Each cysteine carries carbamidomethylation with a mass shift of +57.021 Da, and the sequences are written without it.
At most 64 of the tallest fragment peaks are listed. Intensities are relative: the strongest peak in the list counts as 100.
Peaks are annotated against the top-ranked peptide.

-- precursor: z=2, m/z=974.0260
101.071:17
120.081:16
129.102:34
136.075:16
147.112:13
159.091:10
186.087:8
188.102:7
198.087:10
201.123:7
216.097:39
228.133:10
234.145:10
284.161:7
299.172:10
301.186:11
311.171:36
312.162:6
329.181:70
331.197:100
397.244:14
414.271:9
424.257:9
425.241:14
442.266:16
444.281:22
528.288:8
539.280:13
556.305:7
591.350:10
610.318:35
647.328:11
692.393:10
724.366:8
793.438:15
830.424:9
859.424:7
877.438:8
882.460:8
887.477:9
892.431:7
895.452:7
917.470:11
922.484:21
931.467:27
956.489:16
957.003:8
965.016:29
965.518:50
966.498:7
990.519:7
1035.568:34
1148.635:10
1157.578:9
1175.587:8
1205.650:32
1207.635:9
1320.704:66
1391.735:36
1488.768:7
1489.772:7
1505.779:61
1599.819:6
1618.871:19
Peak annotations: 147.112 -> y1, 234.145 -> y2, 331.197 -> y3, 444.281 -> y4, 591.350 -> y5, 692.393 -> y6, 793.438 -> y7, 922.484 -> y8, 1035.568 -> y9, 1148.635 -> y10, 1320.704 -> y12, 1391.735 -> y13, 1505.779 -> y14, 1618.871 -> y15, 216.097 -> b2, 329.181 -> b3, 442.266 -> b4, 556.305 -> b5, 129.102 -> y1-H2O, 1488.768 -> y14-NH3, 198.087 -> b2-H2O, 311.171 -> b3-H2O, 424.257 -> b4-H2O, 425.241 -> b4-NH3, 539.280 -> b5-NH3, 610.318 -> b6-NH3, 724.366 -> b7-H2O, 895.452 -> b9-NH3, 1599.819 -> b15-NH3, 101.071 -> a1, 188.102 -> a2, 301.186 -> a3, 414.271 -> a4, 965.016 -> p-H2O^2+, 965.518 -> p-NH3^2+, 186.087 -> int(NA), 201.123 -> int(SL), 228.133 -> int(IN), 299.172 -> int(INA), 120.081 -> immonium F, 1489.772 -> y14-NH3 isotope
Best hit: QSLINAN(+0.98)GIIETTFLPSK (confidence 98%)
Mods: deamidation on N7; Theoretical neutral mass: 1946.0361 Da; Neutral mass: 1946.037 Da

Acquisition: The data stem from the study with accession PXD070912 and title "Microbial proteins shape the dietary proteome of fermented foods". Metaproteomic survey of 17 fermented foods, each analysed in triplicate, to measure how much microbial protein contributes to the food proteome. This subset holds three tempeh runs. Experimental condition: material: tempeh; extract: SDS lysate, S-Trap tryptic peptides. Protein cleavage by trypsin. Data were collected with HCD fragmentation on Orbitrap Exploris 480.